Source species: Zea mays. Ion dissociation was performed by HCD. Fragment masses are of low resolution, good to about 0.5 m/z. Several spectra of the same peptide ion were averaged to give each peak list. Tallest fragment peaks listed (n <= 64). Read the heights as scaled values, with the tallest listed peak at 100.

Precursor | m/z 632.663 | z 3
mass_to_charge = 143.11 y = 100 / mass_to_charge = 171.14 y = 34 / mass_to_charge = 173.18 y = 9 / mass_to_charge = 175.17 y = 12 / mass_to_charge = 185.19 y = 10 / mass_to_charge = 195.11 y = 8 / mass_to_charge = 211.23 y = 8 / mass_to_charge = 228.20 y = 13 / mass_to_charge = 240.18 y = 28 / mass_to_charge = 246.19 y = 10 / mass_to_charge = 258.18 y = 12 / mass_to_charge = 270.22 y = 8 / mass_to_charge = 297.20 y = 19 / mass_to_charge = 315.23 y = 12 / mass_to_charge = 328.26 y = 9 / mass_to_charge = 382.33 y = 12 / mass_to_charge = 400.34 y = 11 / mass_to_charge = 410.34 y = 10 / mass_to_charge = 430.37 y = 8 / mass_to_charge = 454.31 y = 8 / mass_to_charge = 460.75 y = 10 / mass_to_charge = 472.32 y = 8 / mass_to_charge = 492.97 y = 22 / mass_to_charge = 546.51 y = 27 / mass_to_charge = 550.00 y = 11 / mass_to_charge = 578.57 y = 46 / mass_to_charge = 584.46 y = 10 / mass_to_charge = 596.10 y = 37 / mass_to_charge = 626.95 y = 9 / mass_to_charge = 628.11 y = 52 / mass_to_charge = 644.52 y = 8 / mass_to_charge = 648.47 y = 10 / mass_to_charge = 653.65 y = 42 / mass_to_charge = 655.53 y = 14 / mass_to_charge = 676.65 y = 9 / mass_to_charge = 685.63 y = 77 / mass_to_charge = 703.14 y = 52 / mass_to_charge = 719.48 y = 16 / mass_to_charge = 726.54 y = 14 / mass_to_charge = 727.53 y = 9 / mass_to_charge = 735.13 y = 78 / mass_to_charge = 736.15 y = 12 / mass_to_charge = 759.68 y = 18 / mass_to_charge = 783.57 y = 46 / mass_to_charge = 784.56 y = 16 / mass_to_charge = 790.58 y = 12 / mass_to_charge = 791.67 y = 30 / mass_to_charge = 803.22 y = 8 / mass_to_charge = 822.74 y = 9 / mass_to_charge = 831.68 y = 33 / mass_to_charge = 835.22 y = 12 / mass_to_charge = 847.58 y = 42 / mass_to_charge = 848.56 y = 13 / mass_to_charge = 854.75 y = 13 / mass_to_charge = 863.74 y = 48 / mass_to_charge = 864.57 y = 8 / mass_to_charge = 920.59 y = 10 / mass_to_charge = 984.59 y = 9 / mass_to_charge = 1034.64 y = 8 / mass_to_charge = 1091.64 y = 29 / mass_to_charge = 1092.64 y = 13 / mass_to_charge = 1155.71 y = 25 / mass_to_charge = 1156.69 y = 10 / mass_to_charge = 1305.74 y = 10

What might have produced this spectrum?
GLGSLVDVGGGHGAAAM[+15.9949]AIAR (99%)

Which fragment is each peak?
a2 (143.11) | b2 (171.14) | y1 (175.17) | b3 (228.20) | y2 (246.19) | b4-H2O (297.20) | b4 (315.23) | b5-H2O (410.34) | y4 (430.37) | y10++ (492.97) | y12++ (550.00) | y13++ (578.57) | precursor-H2O+++ (626.95) | y14++ (628.11) | y6 (648.47) | y15-H2O++ (676.65) | y15++ (685.63) | y7 (719.48) | y16++ (735.13) | y8 (790.58) | y17++ (791.67) | y18++ (835.22) | y9 (847.58) | y9 13C (848.56) | y19-H2O++ (854.75) | y19++ (863.74) | y10 (984.59) | y13 (1155.71) | y13 13C (1156.69)

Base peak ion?
The annotation at m/z 143.11 is a2, which stands for the first 2 residues (GL), charge 1+, minus CO.

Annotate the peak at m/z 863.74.
m/z 863.74 is y19++: the last 19 residues (GSLVDVGGGHGAAAMAIAR), charge 2+.